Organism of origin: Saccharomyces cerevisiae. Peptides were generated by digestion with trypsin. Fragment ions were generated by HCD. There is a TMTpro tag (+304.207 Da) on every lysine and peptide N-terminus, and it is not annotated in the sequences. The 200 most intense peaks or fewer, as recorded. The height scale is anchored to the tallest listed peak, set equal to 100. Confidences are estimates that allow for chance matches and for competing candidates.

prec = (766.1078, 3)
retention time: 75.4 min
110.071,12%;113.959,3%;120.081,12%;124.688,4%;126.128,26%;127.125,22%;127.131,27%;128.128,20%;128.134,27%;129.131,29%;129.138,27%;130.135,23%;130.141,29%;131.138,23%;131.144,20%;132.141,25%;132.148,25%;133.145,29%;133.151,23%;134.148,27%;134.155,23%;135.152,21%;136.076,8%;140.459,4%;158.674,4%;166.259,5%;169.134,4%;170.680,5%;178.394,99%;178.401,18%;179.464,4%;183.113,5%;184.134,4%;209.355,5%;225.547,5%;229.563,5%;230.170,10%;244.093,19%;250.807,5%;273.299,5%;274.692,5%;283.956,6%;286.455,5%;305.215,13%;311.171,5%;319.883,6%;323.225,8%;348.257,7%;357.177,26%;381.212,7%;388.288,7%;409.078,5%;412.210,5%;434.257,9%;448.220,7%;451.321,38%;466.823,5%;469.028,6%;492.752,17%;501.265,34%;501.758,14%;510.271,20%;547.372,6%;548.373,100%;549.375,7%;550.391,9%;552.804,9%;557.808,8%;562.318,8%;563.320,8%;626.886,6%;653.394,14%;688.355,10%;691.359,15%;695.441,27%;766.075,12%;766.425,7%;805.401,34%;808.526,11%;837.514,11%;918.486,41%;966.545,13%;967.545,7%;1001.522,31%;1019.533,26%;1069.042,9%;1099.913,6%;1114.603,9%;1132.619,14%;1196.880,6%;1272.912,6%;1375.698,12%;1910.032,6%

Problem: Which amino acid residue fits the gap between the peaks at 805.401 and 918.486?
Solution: A residue mass of 113.084, that of leucine or isoleucine (L/I), matches the observed gap of 113.085.

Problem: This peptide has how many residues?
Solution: The peptide is 14 residues long.

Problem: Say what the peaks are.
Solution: 451.321 [y1] | 548.373 [y2] | 274.692 [y2^2] | 695.441 [y3] | 808.526 [y4] | 434.257 [b1] | 562.318 [b2] | 691.359 [b3] | 805.401 [b4] | 918.486 [b5] | 1019.533 [b6] | 1132.619 [b7] | 1375.698 [b9] | 1001.522 [b6-H2O] | 1114.603 [b7-H2O] | 244.093 [int EN] | 357.177 [int ENI] | 120.081 [F immonium] | 305.215 [intact tag] | 126.128 [tag reporter] | 127.125 [tag reporter] | 127.131 [tag reporter] | 128.128 [tag reporter] | 128.134 [tag reporter] | 129.131 [tag reporter] | 129.138 [tag reporter] | 130.135 [tag reporter] | 130.141 [tag reporter] | 131.138 [tag reporter] | 131.144 [tag reporter] | 132.141 [tag reporter] | 132.148 [tag reporter] | 133.145 [tag reporter] | 133.151 [tag reporter] | 134.148 [tag reporter] | 134.155 [tag reporter] | 135.152 [tag reporter] | 549.375 [y2 M+1]

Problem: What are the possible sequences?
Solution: EQENITIQDLLFPK (0.99)

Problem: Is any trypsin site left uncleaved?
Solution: The peptide contains none.

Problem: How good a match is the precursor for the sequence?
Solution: The mass error is +1.9 ppm, as the calculated m/z is 766.1063.

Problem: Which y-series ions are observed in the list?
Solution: y1, y2, y3 and y4.